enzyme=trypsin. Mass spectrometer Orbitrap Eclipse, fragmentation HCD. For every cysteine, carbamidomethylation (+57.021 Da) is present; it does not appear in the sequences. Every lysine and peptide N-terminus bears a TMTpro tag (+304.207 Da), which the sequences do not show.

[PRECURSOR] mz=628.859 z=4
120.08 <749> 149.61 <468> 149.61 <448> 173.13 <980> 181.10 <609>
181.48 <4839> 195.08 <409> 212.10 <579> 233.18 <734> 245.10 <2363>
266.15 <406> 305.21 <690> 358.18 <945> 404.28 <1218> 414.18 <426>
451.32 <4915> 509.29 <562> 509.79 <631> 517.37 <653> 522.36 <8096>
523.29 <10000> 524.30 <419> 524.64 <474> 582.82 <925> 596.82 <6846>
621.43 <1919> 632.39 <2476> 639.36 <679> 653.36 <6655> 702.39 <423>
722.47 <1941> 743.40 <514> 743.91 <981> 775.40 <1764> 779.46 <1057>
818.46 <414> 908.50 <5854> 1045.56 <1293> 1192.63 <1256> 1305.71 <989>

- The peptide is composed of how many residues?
  It contains 16 residues.

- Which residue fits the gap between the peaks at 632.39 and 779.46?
  The observed gap, 147.07, agrees with the residue mass of phenylalanine (F), 147.07.

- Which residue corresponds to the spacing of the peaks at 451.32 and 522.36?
  Observed 71.04, residue mass 71.04, matched to alanine (A).

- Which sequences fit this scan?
  #1 VLDFEHFLPM(ox)LQTVAK (prob. 0.99)

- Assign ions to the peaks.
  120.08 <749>[F immonium] 149.61 <468>[none] 149.61 <448>[none] 173.13 <980>[none] 181.10 <609>[none]
181.48 <4839>[none] 195.08 <409>[none] 212.10 <579>[none] 233.18 <734>[none] 245.10 <2363>[internal-PM(ox)]
266.15 <406>[none] 305.21 <690>[whole tag] 358.18 <945>[internal-LPM(ox)] 404.28 <1218>[b1] 414.18 <426>[internal-FEH]
451.32 <4915>[y1] 509.29 <562>[none] 509.79 <631>[none] 517.37 <653>[b2] 522.36 <8096>[y2]
523.29 <10000>[b6++] 524.30 <419>[none] 524.64 <474>[none] 582.82 <925>[none] 596.82 <6846>[b7++]
621.43 <1919>[y3] 632.39 <2476>[b3] 639.36 <679>[none] 653.36 <6655>[b8++] 702.39 <423>[none]
722.47 <1941>[y4] 743.40 <514>[none] 743.91 <981>[none] 775.40 <1764>[b10++] 779.46 <1057>[b4]
818.46 <414>[none] 908.50 <5854>[b5] 1045.56 <1293>[b6] 1192.63 <1256>[b7] 1305.71 <989>[b8]